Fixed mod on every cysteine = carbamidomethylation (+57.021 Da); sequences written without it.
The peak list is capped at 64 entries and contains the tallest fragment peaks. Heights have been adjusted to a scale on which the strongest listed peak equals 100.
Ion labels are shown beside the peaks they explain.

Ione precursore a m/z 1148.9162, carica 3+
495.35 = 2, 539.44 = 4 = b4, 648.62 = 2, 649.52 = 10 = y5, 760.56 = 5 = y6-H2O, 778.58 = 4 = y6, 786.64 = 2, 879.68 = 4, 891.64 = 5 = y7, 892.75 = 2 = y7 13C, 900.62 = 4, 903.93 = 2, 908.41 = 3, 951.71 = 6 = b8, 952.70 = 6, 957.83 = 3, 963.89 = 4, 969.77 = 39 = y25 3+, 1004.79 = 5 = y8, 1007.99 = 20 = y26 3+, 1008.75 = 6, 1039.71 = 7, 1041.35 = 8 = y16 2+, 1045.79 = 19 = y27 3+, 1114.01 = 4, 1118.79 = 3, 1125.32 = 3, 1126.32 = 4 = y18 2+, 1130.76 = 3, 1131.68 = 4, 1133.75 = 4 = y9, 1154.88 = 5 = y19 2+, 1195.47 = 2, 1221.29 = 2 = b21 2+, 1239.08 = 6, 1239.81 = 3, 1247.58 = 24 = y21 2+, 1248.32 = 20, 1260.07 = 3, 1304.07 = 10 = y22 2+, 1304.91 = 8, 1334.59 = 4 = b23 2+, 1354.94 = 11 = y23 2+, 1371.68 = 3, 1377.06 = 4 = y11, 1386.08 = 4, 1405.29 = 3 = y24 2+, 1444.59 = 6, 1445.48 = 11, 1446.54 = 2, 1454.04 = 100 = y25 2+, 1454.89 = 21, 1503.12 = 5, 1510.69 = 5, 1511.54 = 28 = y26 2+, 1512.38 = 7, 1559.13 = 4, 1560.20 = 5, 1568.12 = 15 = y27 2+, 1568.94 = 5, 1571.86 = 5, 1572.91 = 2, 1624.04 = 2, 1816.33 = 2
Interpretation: YFIDPTTLGEGGLK[Label:13C(6)15N(2)]EYFENEELIEPFNK[Label:13C(6)15N(2)]K[Label:13C(6)15N(2)]
Confidence in the match: very strong, 99%
Not ruled out: none close
Modified residues: a heavy SILAC label on K14, a heavy SILAC label on K28 and a heavy SILAC label on K29; Formula: C141[13C]18H234N28[15N]6O50; Monoisotopic mass: 3443.7239 Da; Mass error: +0.8 ppm; Explained intensity: 64%; Bond coverage: 16 of 28; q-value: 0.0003; Protein: DNA-directed RNA polymerase subunit beta' (rpoC, P60284); Protein positions: 594-622; Organism: Staphylococcus aureus

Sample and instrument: Taxonomy: Staphylococcus aureus subsp. aureus str. Newman. Glass-bead lysis, TCEP reduction, iodoacetamide alkylation, tryptic in-solution digest, C18 ZipTip desalting; nanoLC (20 cm C18, 180 min acetonitrile gradient) on Orbitrap Elite/Velos Pro, full scan at 60,000 resolution, top-20 CID MS/MS in ion trap. Sample conditions: strain: Newman; material: cells; medium: chemically defined medium without methionine; treatment: methionine addition after methionine deprivation; dose: 10 mM methionine. The proteins were cleaved with trypsin. MS2 resolution: low (0.5 m/z tolerance).